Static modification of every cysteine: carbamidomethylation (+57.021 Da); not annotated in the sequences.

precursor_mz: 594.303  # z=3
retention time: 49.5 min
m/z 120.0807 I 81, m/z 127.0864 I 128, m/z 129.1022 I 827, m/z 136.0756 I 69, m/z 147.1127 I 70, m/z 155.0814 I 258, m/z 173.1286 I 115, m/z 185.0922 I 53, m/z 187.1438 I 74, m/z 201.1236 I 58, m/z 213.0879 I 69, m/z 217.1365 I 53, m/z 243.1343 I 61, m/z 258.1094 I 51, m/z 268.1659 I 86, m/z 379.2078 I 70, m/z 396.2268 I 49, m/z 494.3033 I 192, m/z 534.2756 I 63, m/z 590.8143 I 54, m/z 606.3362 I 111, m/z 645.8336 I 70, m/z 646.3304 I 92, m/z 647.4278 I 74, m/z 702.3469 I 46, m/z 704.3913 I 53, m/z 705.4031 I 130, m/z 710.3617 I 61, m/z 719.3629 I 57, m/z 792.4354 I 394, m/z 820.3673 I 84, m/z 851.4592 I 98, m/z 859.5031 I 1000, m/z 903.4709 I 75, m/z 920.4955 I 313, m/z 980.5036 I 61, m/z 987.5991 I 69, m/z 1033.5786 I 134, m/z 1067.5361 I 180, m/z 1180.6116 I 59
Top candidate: ETLEQLSEFNDSLKK
Certainty: 0.99
Next best: n/a
Chemical formula: C77H125N19O29
What each peak is: 147.1127 y1; 704.3913 y6; 851.4592 y7; 980.5036 y8; 1067.5361 y9; 534.2756 y9^2+; 1180.6116 y10; 590.8143 y10^2+; 719.3629 y12^2+; 129.1022 y1-H2O; 645.8336 y11-H2O^2+; 646.3304 y11-NH3^2+; 710.3617 y12-H2O^2+; 213.0879 b2-H2O; 120.0807 imm. F
Probable co-eluting peptide: GPLQSVQVFGR (2+), giving 155.0814 b2; 268.1659 b3; 379.2078 y3; 396.2268 b4; 606.3362 y5; 705.4031 y6; 792.4354 y7; 920.4955 y8; 1033.5786 y9

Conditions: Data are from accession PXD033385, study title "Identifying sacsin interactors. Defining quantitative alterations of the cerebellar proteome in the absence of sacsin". The study covers Homo sapiens and Mus musculus. Sample conditions: strain: C57BL/6; material: cerebellum; genotype: Sacs knockout; extract: whole tissue lysate (8 M urea); method: Orbitrap Exploris 480. The protease here was trypsin. Acquired with HCD fragmentation.